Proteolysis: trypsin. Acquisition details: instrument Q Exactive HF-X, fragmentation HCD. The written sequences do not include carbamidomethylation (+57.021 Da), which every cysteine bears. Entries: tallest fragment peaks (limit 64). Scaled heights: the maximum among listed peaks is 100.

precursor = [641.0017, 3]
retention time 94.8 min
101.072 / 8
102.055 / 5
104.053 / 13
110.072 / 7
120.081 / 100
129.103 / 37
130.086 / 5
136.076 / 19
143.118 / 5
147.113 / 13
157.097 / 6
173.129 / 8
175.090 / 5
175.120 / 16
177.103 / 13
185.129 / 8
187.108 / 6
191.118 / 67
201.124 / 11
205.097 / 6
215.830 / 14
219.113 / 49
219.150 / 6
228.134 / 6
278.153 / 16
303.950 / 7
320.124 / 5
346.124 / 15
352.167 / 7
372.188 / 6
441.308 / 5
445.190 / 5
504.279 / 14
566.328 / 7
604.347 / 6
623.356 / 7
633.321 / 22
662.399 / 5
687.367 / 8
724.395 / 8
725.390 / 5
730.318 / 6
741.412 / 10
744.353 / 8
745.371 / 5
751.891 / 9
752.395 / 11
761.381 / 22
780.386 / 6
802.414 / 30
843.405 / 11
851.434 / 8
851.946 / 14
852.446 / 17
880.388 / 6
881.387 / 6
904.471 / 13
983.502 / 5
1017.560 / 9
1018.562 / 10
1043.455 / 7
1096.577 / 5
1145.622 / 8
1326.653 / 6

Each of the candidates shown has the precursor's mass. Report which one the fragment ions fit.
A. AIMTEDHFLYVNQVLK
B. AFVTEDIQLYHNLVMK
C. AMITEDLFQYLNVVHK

The answer is B, AFVTEDIQLYHNLVMK.

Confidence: almost certain, 99%
Fragment annotation: 147.11 y1, 278.15 y2, 604.35 y5, 741.41 y6, 904.47 y7, 1017.56 y8, 1145.62 y9, 687.37 y11++, 751.89 y12++, 802.41 y13++, 851.95 y14++, 219.11 b2, 129.10 y1-H2O, 130.09 y1-NH3, 191.12 a2, 173.13 int. VT-CO, 201.12 int. VT, 228.13 int. NL, 346.12 int. TED, 101.07 imm Q, 102.06 imm E, 104.05 imm M, 110.07 imm H, 120.08 imm F, 136.08 imm Y, 752.40 y12++ iso1, 852.45 y14++ iso1, 1018.56 y8 iso1